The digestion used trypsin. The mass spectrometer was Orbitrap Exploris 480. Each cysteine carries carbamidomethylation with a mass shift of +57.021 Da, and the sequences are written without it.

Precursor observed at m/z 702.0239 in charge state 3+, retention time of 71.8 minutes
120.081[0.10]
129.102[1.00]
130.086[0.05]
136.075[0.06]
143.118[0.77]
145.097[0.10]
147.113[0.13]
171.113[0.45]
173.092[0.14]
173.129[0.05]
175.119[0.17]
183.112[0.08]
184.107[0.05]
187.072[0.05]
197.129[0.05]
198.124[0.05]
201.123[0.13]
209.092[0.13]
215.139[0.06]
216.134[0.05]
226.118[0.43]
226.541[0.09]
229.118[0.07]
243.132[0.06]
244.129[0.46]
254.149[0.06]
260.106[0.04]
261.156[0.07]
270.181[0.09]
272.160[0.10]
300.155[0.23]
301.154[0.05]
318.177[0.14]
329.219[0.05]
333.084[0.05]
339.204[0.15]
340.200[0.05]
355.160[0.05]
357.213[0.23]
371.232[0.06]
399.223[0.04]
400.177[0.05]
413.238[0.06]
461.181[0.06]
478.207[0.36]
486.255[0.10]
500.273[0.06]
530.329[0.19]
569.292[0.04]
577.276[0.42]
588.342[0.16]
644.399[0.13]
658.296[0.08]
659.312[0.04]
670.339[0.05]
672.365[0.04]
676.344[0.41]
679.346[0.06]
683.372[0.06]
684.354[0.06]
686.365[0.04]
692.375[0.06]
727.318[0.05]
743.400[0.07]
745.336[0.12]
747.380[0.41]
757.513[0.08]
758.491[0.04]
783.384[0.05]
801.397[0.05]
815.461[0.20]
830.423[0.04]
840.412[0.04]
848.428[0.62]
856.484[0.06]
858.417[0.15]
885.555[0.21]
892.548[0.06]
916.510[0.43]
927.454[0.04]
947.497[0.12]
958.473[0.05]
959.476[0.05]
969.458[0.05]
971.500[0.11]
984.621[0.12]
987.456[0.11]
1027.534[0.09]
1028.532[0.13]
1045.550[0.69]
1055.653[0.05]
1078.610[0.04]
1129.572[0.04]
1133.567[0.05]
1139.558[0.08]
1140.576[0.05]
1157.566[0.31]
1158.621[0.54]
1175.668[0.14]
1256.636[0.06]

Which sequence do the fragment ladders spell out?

For precursor m/z 702.0239 and charge 3+: neutral mass 2103.050 Da.

For the y series, read from the C-terminus and start from water plus a proton (19.018):
y1 147.113: +128.095 = K
y2 261.156: +114.043 = N
y3 318.177: +57.021 = G
y4 478.207: +160.030 = C(+57.02)
y5 577.276: +99.069 = V
y6 676.344: +99.068 = V
y7 747.380: +71.036 = A
y8 848.428: +101.048 = T
y9 947.497: +99.069 = V
y(n) 1133.567: +186.070 = a gap (could be W, or A + D, or E + G, in either order)
Intact peptide (MH+) less the final y ion: 970.49 = a stretch that the mass alone does not identify

b series | from N-terminus | start H+ (1.007):
b2 171.113: +170.106 = a gap (could be A + V, or G + L/I, in either order)
b3 300.155: +129.042 = E
b4 413.238: +113.083 = L/I
b5 500.273: +87.035 = S
b7 743.400: +243.127 = a gap (could be D + K, or R + S, in either order)
b8 856.484: +113.084 = L/I
b9 971.500: +115.016 = D
b10 1028.532: +57.032 = G
b11 1157.566: +129.034 = E
b12 1256.636: +99.070 = V

From these steps alone: [gap 170.106]ELS[gap 243.127]LDGEVTAVVCGNK. Any L could be I.

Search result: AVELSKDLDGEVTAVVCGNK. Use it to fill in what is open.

The gap of 170.106 is AV, calculated 170.106.
The gap of 243.127 is KD, calculated 243.122.
Peptide mass: 2103.052 Da (calculated).

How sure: secure, 99%
Identified fragments:
129.102,y1-H2O
130.086,y1-NH3
143.118,a2
145.097,int(TA-CO)
147.113,y1
171.113,b2
173.092,int(TA)
173.129,int(LS-CO)
183.112,int(LS-H2O)
187.072,int(GE)
198.124,int(SK-H2O)
201.123,int(LS)
215.139,int(EL-CO)
216.134,int(SK)
229.118,int(VE)
243.132,int(EL)
244.129,y2-NH3
260.106,int(VC)
261.156,y2
270.181,int(AVV)
272.160,a3
300.155,b3
301.154,y3-NH3
318.177,y3
329.219,int(LSK)
357.213,int(KDL)
371.232,int(VTAV)
413.238,b4
461.181,y4-NH3
478.207,y4
486.255,b9^2
500.273,b5
577.276,y5
659.312,y6-NH3
670.339,b13-H2O^2
676.344,y6
679.346,b13^2
743.400,b7
747.380,y7
830.423,y8-H2O
848.428,y8
856.484,b8
947.497,y9
958.473,y18-H2O^2
971.500,b9
1028.532,b10
1129.572,a11
1133.567,y11
1139.558,b11-H2O
1157.566,b11
1256.636,b12